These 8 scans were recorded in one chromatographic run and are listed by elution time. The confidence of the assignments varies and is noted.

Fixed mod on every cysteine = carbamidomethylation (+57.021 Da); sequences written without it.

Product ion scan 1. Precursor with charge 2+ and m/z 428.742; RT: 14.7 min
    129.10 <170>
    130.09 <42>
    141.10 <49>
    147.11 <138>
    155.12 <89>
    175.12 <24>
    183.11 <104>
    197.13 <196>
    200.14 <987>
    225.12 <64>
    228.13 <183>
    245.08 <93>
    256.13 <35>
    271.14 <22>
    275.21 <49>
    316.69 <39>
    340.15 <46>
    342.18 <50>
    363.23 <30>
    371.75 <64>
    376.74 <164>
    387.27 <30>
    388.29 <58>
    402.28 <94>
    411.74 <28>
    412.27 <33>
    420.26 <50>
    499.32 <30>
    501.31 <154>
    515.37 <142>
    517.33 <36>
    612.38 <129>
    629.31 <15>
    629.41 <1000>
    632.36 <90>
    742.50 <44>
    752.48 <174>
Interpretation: unidentified
Seems to contain ions of: NINIVRK, 2+, precursor 428.77. Ions: y1 147.11, b2 228.13, b3 342.18, y3 402.28, y4 515.37, y5 629.41, y6 742.50

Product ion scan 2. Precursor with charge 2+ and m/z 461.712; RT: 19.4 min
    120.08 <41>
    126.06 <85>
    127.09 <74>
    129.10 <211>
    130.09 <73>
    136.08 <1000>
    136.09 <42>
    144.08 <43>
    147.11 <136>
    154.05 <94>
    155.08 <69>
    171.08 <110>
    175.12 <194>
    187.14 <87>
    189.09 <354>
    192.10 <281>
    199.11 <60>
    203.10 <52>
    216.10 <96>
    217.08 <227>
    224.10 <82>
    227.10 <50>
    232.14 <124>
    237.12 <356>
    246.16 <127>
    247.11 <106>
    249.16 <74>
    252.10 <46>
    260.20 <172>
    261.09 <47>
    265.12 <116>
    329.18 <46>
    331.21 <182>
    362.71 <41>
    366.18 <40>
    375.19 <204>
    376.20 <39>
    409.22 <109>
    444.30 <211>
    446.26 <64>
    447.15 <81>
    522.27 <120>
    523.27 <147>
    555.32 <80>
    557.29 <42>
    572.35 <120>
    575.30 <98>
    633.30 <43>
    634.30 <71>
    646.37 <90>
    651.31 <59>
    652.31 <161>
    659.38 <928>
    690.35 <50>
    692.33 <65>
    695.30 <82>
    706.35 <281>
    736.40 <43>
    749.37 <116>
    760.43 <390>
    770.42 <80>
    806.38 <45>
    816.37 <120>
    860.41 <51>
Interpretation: SEMEADIK
Confidence: probable
Assigned peaks:
mz,ion
147.11,y1
260.20,y2
446.26,y4
575.30,y5
706.35,y6
217.08,b2
129.10,y1-H2O
130.09,y1-NH3
557.29,y5-H2O
189.09,a2
Likely interfering peptide: YTSQIVGR, 2+, precursor 462.25. Ions: y1 175.12, y2 232.14, b2 265.12, y3 331.21, y4 444.30, y5 572.35, y6 659.38, y7 760.43

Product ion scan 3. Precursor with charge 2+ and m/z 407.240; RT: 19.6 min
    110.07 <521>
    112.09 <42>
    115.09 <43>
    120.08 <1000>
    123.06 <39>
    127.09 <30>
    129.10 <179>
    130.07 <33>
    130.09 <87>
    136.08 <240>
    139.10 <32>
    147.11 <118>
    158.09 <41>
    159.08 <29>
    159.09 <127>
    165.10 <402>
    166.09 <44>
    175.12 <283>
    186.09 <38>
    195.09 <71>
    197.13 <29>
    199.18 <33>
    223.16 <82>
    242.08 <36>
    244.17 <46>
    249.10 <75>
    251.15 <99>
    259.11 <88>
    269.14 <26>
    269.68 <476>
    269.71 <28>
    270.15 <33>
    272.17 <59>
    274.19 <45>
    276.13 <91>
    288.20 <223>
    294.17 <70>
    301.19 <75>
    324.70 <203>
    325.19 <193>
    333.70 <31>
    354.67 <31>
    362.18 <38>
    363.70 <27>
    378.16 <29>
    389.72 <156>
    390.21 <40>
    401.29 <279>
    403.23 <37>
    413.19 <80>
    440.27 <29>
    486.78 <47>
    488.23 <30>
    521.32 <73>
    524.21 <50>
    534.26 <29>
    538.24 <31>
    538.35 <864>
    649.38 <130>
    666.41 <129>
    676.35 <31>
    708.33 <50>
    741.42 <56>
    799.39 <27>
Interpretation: unknown

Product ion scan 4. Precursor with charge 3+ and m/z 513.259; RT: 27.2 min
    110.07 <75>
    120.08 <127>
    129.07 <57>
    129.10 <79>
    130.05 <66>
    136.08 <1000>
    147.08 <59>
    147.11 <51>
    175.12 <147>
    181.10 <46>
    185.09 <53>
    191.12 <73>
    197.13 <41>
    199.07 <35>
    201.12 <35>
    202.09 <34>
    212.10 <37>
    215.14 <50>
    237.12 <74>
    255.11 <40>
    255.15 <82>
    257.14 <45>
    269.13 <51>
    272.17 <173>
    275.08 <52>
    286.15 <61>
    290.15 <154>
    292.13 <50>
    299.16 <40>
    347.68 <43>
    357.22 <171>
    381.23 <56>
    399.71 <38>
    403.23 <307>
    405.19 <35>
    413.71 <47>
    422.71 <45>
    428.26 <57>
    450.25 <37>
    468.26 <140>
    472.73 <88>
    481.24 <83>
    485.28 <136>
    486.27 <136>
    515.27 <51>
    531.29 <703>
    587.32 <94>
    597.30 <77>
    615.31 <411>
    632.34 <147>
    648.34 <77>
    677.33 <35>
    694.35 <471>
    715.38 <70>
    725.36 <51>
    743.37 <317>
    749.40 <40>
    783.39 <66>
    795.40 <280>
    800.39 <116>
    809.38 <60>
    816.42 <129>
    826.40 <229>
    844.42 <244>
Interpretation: no reliable match

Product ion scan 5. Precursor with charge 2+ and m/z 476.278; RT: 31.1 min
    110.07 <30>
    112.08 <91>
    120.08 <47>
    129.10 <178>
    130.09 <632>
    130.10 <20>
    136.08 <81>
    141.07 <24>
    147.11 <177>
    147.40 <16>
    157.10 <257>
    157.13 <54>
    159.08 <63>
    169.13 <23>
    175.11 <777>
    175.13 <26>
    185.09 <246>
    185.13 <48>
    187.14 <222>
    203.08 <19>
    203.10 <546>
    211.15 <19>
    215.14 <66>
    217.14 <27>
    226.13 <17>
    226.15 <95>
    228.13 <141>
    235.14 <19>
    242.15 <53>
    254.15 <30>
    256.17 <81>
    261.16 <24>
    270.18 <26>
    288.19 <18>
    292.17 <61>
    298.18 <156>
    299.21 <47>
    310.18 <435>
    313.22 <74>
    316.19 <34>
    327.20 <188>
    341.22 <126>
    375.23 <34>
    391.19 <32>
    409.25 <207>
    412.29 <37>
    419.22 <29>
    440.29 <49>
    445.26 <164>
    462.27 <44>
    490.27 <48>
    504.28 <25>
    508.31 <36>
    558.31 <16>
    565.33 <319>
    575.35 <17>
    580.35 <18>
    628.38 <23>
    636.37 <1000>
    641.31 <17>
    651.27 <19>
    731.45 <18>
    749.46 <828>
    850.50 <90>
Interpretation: TITLNVYK
Confidence: probable
Assigned peaks:
mz,ion
147.11,y1
310.18,y2
409.25,y3
636.37,y5
850.50,y7
215.14,b2
316.19,b3
129.10,y1-H2O
130.09,y1-NH3
292.17,y2-H2O
298.18,b3-H2O
187.14,a2
327.20,int. LNV
490.27,int. LNVY
136.08,immonium Y

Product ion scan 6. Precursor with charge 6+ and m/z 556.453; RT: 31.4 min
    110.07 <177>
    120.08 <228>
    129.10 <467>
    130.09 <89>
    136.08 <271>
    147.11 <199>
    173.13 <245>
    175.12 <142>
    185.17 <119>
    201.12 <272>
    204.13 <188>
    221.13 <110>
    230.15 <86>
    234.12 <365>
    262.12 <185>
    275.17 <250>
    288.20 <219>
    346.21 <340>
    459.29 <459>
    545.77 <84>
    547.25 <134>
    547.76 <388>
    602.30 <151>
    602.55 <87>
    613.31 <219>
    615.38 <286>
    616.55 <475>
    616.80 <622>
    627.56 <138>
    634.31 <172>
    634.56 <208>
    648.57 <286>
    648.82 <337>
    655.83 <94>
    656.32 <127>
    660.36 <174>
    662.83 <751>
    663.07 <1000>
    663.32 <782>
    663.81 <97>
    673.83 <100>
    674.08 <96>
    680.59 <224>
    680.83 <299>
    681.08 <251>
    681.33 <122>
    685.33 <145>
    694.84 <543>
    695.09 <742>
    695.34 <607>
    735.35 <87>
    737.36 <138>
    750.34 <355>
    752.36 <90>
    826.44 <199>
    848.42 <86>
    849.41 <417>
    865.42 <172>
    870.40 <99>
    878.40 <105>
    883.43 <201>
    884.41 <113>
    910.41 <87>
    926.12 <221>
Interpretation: no reliable match

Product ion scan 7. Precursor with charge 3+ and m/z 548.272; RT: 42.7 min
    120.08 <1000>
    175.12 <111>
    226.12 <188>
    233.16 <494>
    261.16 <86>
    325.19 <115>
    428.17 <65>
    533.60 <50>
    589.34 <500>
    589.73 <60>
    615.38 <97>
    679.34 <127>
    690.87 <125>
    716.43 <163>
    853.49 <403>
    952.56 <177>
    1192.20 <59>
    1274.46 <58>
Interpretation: no reliable match

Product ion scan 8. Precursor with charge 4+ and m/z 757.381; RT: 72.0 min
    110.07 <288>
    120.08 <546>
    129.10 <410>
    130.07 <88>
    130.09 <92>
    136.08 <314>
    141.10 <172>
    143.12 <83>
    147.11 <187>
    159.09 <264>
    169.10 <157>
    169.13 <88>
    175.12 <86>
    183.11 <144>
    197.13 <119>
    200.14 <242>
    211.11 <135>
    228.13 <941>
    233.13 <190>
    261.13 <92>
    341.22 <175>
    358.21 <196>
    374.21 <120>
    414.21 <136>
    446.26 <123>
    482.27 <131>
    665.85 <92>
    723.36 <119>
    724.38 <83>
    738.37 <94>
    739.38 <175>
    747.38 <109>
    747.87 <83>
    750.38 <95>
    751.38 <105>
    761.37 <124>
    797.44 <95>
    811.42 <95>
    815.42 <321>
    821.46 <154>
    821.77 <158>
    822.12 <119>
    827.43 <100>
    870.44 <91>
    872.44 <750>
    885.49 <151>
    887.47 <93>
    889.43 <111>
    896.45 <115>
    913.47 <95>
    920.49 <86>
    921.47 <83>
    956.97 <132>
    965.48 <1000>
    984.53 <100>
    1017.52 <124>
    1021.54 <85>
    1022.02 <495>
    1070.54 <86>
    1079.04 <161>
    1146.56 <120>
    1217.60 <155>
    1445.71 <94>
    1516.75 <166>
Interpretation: unknown

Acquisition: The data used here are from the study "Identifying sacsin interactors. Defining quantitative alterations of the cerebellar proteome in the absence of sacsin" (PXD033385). Species in the dataset: Homo sapiens and Mus musculus. Mouse cerebellum lysed in 8 M urea, in-solution trypsin digestion, label-free nLC-ESI-MS/MS on Orbitrap Exploris 480; sacsin immunoprecipitation eluates from differentiated SH-SY5Y cells analysed on Q Exactive HF. For digestion, trypsin was used. The fragments were produced by HCD.